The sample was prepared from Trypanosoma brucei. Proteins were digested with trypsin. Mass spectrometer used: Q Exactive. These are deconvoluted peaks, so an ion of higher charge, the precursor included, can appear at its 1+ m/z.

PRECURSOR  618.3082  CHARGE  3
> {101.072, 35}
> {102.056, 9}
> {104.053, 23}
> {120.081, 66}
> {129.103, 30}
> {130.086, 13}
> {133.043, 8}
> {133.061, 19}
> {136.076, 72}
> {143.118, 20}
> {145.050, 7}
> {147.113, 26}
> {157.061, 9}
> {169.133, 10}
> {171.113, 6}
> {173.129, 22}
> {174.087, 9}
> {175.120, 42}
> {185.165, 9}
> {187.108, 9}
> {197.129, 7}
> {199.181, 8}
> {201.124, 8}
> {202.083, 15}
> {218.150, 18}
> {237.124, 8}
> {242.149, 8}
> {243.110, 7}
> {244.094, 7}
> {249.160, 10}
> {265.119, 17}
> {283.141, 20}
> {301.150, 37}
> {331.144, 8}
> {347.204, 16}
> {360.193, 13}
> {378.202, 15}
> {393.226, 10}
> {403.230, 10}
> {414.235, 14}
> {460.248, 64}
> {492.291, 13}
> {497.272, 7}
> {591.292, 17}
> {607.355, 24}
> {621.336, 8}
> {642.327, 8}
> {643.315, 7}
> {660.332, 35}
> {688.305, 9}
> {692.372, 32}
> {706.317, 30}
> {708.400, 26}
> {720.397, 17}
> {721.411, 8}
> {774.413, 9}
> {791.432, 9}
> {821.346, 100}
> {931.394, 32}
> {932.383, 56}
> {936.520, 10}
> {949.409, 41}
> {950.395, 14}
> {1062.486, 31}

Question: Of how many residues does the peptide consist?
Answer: It has 17 residues.

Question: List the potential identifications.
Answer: NSVLTYLLQDS[Formyl]MGGQAK [fairly high, 90%]

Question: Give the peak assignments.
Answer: 147.113 -> y1, 218.150 -> y2, 403.230 -> y4, 460.248 -> y5, 591.292 -> y6, 706.317 -> y7, 821.346 -> y8, 949.409 -> y9, 1062.486 -> y10, 202.083 -> b2, 301.150 -> b3, 414.235 -> b4, 791.432 -> b7, 129.103 -> y1-18, 130.086 -> y1-17, 201.124 -> y2-17, 688.305 -> y7-18, 931.394 -> y9-18, 932.383 -> y9-17, 283.141 -> b3-18, 497.272 -> b5-18, 660.332 -> b6-18, 174.087 -> a2, 187.108 -> internal-SV, 237.124 -> internal-TY-28, 242.149 -> internal-LQ, 243.110 -> internal-GGQ, 244.094 -> internal-QD, 265.119 -> internal-TY, 360.193 -> internal-LTY-18, 378.202 -> internal-LTY, 101.072 -> imm(Q), 104.053 -> imm(M), 136.076 -> imm(Y)

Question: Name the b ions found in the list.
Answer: b2, b3, b4 and b7.

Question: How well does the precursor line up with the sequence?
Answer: That is an error of -0.5 ppm, since the calculated m/z is 618.3085.

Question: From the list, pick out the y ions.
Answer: y1, y2, y4, y5, y6, y7, y8, y9 and y10.